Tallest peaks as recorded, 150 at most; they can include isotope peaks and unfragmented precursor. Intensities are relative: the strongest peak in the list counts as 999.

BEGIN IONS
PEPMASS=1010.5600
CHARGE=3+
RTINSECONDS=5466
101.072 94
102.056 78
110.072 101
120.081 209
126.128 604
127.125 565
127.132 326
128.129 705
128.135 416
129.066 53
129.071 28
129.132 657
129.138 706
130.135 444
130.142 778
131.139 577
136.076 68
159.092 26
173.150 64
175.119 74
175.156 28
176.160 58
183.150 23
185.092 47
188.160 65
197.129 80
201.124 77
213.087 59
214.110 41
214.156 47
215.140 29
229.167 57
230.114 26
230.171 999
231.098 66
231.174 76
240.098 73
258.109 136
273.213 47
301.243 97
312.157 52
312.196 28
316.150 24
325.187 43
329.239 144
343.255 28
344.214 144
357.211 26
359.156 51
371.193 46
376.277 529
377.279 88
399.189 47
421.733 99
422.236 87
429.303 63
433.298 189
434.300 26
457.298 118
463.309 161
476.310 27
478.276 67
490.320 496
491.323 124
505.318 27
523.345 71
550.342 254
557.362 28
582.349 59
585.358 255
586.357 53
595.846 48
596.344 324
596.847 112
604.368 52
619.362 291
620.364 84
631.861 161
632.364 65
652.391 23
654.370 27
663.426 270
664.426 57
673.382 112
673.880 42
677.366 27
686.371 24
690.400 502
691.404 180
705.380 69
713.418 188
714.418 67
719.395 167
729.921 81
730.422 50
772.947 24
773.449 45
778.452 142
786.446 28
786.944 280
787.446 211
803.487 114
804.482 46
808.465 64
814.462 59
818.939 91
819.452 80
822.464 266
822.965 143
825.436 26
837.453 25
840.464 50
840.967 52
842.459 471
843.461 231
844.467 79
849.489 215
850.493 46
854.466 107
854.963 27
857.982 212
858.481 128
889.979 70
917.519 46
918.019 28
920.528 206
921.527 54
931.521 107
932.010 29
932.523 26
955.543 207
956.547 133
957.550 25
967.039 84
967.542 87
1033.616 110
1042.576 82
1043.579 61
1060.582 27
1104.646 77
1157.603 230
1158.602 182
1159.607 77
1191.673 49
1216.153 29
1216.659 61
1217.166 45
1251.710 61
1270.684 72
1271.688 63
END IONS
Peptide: [TMT6plex]-VFQDK[TMT6plex]DAM[Oxidation]LNAAFALAADISSK[TMT6plex]
Estimated confidence: secure
Not ruled out: none
PTMs: a TMT 6/10/11-plex tag on the N-terminus, a TMT 6/10/11-plex tag on K5, oxidation on M8 and a TMT 6/10/11-plex tag on K22 | Chemical formula: C127[13C]12H224N29[15N]3O40S | Theoretical neutral mass: 3028.6512 Da | Intensity explained: 54% | Protein match: Delta(3,5)-Delta(2,4)-dienoyl-CoA isomerase, mitochondrial (Ech1, O35459) | Position in protein: 245-266 | Taxon: Mus musculus | Stretches of unproven order: K5-D6, L9-N10
Marked peaks: 101.07 is imm(Q), 120.08 is imm(F), 126.13 is reporter ion, 127.13 is reporter ion, 127.13 is reporter ion, 128.13 is reporter ion, 128.14 is reporter ion, 129.13 is reporter ion, 129.14 is reporter ion, 130.14 is reporter ion, 130.14 is reporter ion, 131.14 is reporter ion, 230.17 is whole tag, 231.17 is whole tag 13C, 258.11 is internal-AAD, 301.24 is a1, 316.15 is internal-DIS, 329.24 is b1, 371.19 is internal-LAAD, 376.28 is y1, 377.28 is y1 13C, 463.31 is y2, 476.31 is b2, 550.34 is y3, 596.34 is b6²⁺, 596.85 is b6²⁺ 13C, 604.37 is b3, 631.86 is b7²⁺, 632.36 is b7²⁺ 13C, 663.43 is y4, 664.43 is y4 13C, 705.38 is b8²⁺, 719.40 is b4, 778.45 is y5, 818.94 is b10²⁺, 849.49 is y6, 850.49 is y6 13C, 854.47 is b11²⁺, 854.96 is b11²⁺ 13C, 889.98 is b12²⁺, 920.53 is y7, 921.53 is y7 13C, 1033.62 is y8, 1104.65 is y9, 1191.67 is b6, 1251.71 is y10

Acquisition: The sample analysed here came from Mus musculus. The peptides result from digestion with trypsin. Acquisition was done on Q Exactive HF.